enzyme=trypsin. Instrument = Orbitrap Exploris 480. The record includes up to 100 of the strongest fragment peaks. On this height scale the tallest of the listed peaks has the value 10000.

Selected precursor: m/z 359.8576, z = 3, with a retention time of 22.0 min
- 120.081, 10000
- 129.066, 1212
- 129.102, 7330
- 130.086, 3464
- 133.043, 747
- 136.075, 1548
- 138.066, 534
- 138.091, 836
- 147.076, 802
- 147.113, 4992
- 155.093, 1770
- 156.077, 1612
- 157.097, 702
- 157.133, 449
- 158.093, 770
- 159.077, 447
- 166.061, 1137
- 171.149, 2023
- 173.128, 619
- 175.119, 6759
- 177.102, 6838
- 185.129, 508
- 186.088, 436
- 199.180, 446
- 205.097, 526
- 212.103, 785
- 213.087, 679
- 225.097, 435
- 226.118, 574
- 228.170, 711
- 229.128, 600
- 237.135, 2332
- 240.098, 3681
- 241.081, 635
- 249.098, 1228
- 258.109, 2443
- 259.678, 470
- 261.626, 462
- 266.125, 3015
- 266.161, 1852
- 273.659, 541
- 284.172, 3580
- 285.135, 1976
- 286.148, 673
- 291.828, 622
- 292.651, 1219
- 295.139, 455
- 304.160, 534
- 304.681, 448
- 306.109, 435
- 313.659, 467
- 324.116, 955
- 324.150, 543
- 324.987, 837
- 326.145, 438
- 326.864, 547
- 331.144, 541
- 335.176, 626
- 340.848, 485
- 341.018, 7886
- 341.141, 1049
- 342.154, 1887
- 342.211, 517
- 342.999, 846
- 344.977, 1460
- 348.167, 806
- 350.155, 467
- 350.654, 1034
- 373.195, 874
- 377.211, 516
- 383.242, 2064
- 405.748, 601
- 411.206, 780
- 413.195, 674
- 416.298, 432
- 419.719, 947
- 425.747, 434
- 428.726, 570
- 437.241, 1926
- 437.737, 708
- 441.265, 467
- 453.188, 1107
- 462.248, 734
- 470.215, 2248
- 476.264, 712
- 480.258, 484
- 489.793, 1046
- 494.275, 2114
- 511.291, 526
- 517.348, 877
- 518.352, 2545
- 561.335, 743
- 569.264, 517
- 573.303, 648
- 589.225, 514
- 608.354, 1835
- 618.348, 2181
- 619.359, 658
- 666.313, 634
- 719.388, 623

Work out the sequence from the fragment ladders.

For the precursor at m/z 359.8576 in charge state 3+, the neutral mass is 1076.551 Da.

y series read C-terminus first; origin at water plus a proton (19.018):
y1 147.113: +128.095 = K
y2 284.172: +137.059 = H
y3 383.242: +99.070 = V
y4 511.291: +128.049 = Q
y5 608.354: +97.063 = P
From the last y ion to the whole peptide (MH+): 469.20 = residues left unassigned

b series (read from the N-terminus; start 1.007, a proton):
b2 205.097: +204.090 = perhaps F + G (order unknown)
b3 342.154: +137.057 = H
b4 470.215: +128.061 = Q

From these steps alone: {204.090}HQPQVHK.

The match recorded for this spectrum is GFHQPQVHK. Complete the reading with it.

GF weighs 204.090, for the gap of 204.090.
Whole peptide: calculated 1076.552 Da, measured 1076.551.

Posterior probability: 0.99
Peak labels: 120.08 = immonium F | 129.10 = y1-18 | 130.09 = y1-17 | 147.11 = y1 | 177.10 = a2 | 205.10 = b2 | 266.16 = y2-18 | 284.17 = y2 | 291.83 = y7^3 | 304.68 = y5^2 | 324.15 = b3-18 | 340.85 = y8^3 | 342.15 = b3 | 348.17 = b6^2 | 383.24 = y3 | 413.20 = int FHQ | 428.73 = y7-17^2 | 437.24 = y7^2 | 453.19 = b4-17 | 462.25 = int PQVH | 470.22 = b4 | 494.28 = y4-17 | 511.29 = y4 | 608.35 = y5 | 719.39 = y6-17